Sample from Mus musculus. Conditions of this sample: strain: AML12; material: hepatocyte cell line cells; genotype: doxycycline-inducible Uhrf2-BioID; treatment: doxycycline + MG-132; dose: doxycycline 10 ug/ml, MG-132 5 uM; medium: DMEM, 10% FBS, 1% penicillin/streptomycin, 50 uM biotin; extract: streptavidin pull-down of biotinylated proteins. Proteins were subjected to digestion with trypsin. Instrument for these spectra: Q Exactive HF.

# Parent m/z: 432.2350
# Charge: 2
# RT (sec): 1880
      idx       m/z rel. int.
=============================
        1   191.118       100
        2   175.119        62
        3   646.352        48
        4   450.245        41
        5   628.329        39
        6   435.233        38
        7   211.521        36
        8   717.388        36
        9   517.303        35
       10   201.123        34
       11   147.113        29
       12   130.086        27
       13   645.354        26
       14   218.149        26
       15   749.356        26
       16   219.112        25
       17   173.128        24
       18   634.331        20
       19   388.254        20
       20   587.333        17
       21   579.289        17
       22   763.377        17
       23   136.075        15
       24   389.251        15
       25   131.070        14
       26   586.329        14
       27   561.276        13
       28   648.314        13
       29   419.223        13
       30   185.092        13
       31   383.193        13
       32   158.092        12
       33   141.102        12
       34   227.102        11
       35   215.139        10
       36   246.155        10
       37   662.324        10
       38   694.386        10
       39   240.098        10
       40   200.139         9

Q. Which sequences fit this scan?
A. AFQEGIAK
Chance of being right: 99%
Alternatives: none close

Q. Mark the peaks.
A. 130.086: y1-NH3, 147.113: y1, 191.118: a2, 200.139: y2-H2O, 201.123: y2-NH3, 218.149: y2, 219.112: b2, 388.254: y4, 628.329: y6-NH3, 645.354: y6

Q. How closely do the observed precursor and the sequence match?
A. That is an error of +0.7 ppm, since the calculated m/z is 432.2347.

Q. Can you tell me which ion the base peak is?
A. The peak at m/z 191.118 comes from a2, that is, the first 2 residues (AF), charge 1+, minus CO.

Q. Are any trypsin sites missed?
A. No site was missed.